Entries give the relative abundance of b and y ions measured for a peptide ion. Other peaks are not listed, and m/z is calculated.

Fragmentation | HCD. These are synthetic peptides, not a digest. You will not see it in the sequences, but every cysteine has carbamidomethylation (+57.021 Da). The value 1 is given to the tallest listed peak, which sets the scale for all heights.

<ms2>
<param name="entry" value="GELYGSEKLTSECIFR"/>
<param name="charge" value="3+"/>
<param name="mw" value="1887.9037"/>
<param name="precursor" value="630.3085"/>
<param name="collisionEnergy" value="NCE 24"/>
<mz>175.119 187.071 298.155 300.155 322.187 406.192 435.271 456.716 463.219 489.251 539.774 577.305 595.302 607.272 641.827 685.343 713.853 724.345 736.315 795.385 811.377 851.927 864.410 912.424 916.448 977.494 1025.508 1078.542</mz>
<y>0.02 0.29 0.02 0.29 0.03 0.02 0.02 0.02 0.05 0.03 0.04 0.06 0.11 0.01 0.04 0.17 1.00 0.07 0.01 0.95 0.14 0.35 0.02 0.10 0.03 0.03 0.05 0.02</y>
<ann>"y(1)" "b(2)" "y(4) 2+" "b(3)" "y(2)" "y(6) 2+" "y(3)" "y(7) 2+" "b(4)" "b(9) 2+" "b(10) 2+" "y(9) 2+" "y(4)" "b(6)" "y(10) 2+" "y(11) 2+" "y(12) 2+" "y(5)" "b(7)" "y(13) 2+" "y(6)" "y(14) 2+" "b(8)" "y(7)" "y(15) 2+" "b(9)" "y(8)" "b(10)"</ann>
</ms2>

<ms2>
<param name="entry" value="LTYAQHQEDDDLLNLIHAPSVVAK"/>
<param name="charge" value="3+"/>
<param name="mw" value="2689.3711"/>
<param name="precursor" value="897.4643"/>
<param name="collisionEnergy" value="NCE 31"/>
<mz>147.113 215.139 218.150 317.218 378.202 404.737 461.279 574.843 600.372 658.773 671.409 714.357 715.315 808.468 828.879 842.416 885.421 921.552 1010.492 1046.011 1057.547 1138.053 1148.679 1316.539 1429.623 1542.707</mz>
<y>0.33 0.11 0.48 0.14 0.10 0.31 0.14 0.10 0.94 0.45 0.57 0.17 0.26 1.00 0.26 0.10 0.23 0.36 0.14 0.33 0.26 0.12 0.13 0.37 0.23 0.13</y>
<ann>"y(1)" "b(2)" "y(2)" "y(3)" "b(3)" "y(8) 2+" "y(9) 2+" "y(11) 2+" "y(6)" "b(11) 2+" "y(7)" "b(6)" "b(12) 2+" "y(8)" "b(14) 2+" "b(7)" "b(15) 2+" "y(9)" "b(17) 2+" "b(18) 2+" "y(19) 2+" "b(20) 2+" "y(11)" "b(11)" "b(12)" "b(13)"</ann>
</ms2>

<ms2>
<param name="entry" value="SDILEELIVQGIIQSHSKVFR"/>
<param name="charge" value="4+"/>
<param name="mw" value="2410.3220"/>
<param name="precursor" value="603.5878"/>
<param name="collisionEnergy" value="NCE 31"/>
<mz>175.119 203.066 316.150 429.234 467.265 494.770 500.288 551.312 558.277 607.854 636.365 687.320 700.394 749.928 773.442 775.437 800.404 806.470 860.474 863.012 913.488 927.533 988.532 992.055</mz>
<y>0.08 0.12 0.17 0.06 0.04 0.06 0.04 0.20 0.12 0.07 1.00 0.16 0.63 0.62 0.05 0.05 0.26 0.29 0.08 0.12 0.11 0.12 0.08 0.10</y>
<ann>"y(1)" "b(2)" "b(3)" "b(4)" "y(12) 3+" "y(8) 2+" "y(13) 3+" "y(9) 2+" "b(5)" "y(10) 2+" "y(11) 2+" "b(6)" "y(12) 2+" "y(13) 2+" "y(6)" "y(20) 3+" "b(7)" "y(14) 2+" "y(7)" "y(15) 2+" "b(8)" "y(16) 2+" "y(8)" "y(17) 2+"</ann>
</ms2>

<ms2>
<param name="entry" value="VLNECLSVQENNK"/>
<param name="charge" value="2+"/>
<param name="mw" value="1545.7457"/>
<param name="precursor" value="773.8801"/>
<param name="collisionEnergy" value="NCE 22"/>
<mz>147.113 213.160 261.156 327.203 375.199 456.245 504.241 546.261 610.782 616.276 632.300 667.804 724.346 729.360 731.368 816.392 818.400 915.460 931.484 1043.519 1091.515 1172.562 1220.558 1286.604 1334.600 1400.647 1447.685</mz>
<y>0.07 0.32 0.13 0.27 0.26 0.28 0.40 0.05 0.03 0.26 0.72 0.91 0.24 0.31 0.32 0.10 1.00 0.12 0.38 0.10 0.43 0.07 0.24 0.03 0.34 0.03 0.01</y>
<ann>"y(1)" "b(2)" "y(2)" "b(3)" "y(3)" "b(4)" "y(4)" "y(9) 2+" "y(10) 2+" "b(5)" "y(5)" "y(11) 2+" "y(12) 2+" "b(6)" "y(6)" "b(7)" "y(7)" "b(8)" "y(8)" "b(9)" "y(9)" "b(10)" "y(10)" "b(11)" "y(11)" "b(12)" "y(12)"</ann>
</ms2>

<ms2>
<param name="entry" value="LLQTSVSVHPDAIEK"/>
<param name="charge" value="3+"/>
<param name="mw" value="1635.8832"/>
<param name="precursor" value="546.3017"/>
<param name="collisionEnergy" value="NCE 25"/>
<mz>147.113 227.175 276.155 355.234 405.211 460.277 498.261 547.796 591.312 641.836 672.356 705.865 762.407 809.415 908.484 995.516 1181.616</mz>
<y>0.07 0.29 0.02 0.06 0.02 0.01 0.18 0.12 0.25 0.70 0.15 1.00 0.24 0.10 0.02 0.09 0.02</y>
<ann>"y(1)" "b(2)" "y(2)" "b(3)" "y(7) 2+" "y(4)" "y(9) 2+" "y(10) 2+" "y(11) 2+" "y(12) 2+" "y(6)" "y(13) 2+" "y(14) 2+" "y(7)" "y(8)" "y(9)" "y(11)"</ann>
</ms2>

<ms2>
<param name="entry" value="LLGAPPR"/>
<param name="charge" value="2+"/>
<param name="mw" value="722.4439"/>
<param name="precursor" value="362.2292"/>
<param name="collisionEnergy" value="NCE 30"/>
<mz>175.119 220.634 227.175 272.172 284.197 305.687 355.234 369.224 440.262 452.287 497.283 610.367</mz>
<y>0.05 0.01 0.07 0.02 0.04 0.01 0.01 0.16 0.04 0.01 1.00 0.15</y>
<ann>"y(1)" "y(4) 2+" "b(2)" "y(2)" "b(3)" "y(6) 2+" "b(4)" "y(3)" "y(4)" "b(5)" "y(5)" "y(6)"</ann>
</ms2>

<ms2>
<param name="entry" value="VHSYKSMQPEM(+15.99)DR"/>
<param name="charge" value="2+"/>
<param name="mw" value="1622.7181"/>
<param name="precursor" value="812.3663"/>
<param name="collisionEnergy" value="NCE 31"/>
<mz>175.119 237.135 324.167 487.230 569.255 615.325 663.277 694.303 725.310 762.832 833.397 922.376 961.456 1009.408 1137.503 1300.566 1387.598</mz>
<y>0.15 1.00 0.36 0.10 0.08 0.15 0.43 0.25 0.08 0.50 0.10 0.13 0.23 0.49 0.17 0.19 0.48</y>
<ann>"y(1)" "b(2)" "b(3)" "b(4)" "y(9) 2+" "b(5)" "y(5)" "y(11) 2+" "b(12) 2+" "y(12) 2+" "b(7)" "y(7)" "b(8)" "y(8)" "y(9)" "y(10)" "y(11)"</ann>
</ms2>

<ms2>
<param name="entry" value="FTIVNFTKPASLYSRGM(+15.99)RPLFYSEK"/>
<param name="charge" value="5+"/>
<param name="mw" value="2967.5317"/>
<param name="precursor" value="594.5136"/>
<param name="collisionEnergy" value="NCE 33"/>
<mz>147.113 249.123 276.155 526.251 575.319 588.303 593.800 617.314 640.993 673.344 716.042 722.387 728.386 749.725 798.747 825.409 836.762 869.784 883.456 925.467 960.985 1009.512 1073.559 1092.075 1124.083</mz>
<y>0.30 0.58 0.05 0.03 0.08 0.05 0.06 0.03 0.07 1.00 0.24 0.03 0.15 0.21 0.21 0.07 0.45 0.20 0.08 0.06 0.06 0.79 0.06 0.06 0.10</y>
<ann>"y(1)" "b(2)" "y(2)" "y(4)" "b(5)" "y(14) 3+" "y(9) 2+" "y(15) 3+" "y(16) 3+" "y(17) 3+" "y(18) 3+" "b(6)" "b(19) 3+" "y(19) 3+" "y(20) 3+" "y(13) 2+" "y(21) 3+" "y(22) 3+" "y(7)" "y(15) 2+" "y(16) 2+" "y(17) 2+" "y(18) 2+" "b(19) 2+" "y(19) 2+"</ann>
</ms2>

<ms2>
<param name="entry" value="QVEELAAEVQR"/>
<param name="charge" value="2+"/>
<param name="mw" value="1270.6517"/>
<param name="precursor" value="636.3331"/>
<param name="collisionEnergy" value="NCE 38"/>
<mz>175.119 228.134 303.178 357.177 402.246 486.219 531.289 599.304 602.326 673.363 786.447 915.489 1044.532 1143.600</mz>
<y>0.35 0.21 0.12 0.08 0.33 0.03 0.21 0.01 0.60 1.00 0.51 0.33 0.65 0.06</y>
<ann>"y(1)" "b(2)" "y(2)" "b(3)" "y(3)" "b(4)" "y(4)" "b(5)" "y(5)" "y(6)" "y(7)" "y(8)" "y(9)" "y(10)"</ann>
</ms2>